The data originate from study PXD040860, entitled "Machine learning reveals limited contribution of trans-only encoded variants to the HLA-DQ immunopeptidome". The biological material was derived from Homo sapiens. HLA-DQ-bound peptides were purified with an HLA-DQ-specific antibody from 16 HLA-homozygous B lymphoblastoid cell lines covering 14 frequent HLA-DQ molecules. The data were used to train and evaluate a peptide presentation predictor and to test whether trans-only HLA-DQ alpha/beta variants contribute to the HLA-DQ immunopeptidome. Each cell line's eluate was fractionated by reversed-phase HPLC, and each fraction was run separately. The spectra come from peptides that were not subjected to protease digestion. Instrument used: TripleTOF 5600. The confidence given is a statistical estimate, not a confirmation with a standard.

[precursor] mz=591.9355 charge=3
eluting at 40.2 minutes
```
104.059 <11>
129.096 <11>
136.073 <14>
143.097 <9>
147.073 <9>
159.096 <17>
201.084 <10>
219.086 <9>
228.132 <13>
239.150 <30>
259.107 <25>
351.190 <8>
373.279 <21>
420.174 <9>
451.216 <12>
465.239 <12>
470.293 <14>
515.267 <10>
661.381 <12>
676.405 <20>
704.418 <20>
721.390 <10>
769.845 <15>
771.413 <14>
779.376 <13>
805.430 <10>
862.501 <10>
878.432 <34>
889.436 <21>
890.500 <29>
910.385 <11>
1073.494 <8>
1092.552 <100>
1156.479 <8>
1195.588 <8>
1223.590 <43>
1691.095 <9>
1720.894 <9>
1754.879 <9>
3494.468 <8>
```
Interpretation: TLVRSFWSDMMDSAQ
Certainty: probable
Other contenders: none
PTMs: none
Error: -0.9 ppm
Matched intensity: 36%
Backbone bonds with an ion: 5 of 14
Organism: Homo sapiens
Order taken from the database: T1-F6, S8-D9, D12-Q15
Explained peaks:
m/z 1092.552: b9
m/z 1223.590: b10
m/z 890.500: b7
m/z 704.418: b6
m/z 769.845: b13-H2O^2
m/z 862.501: a7
m/z 201.084: y2-NH3
m/z 420.174: y4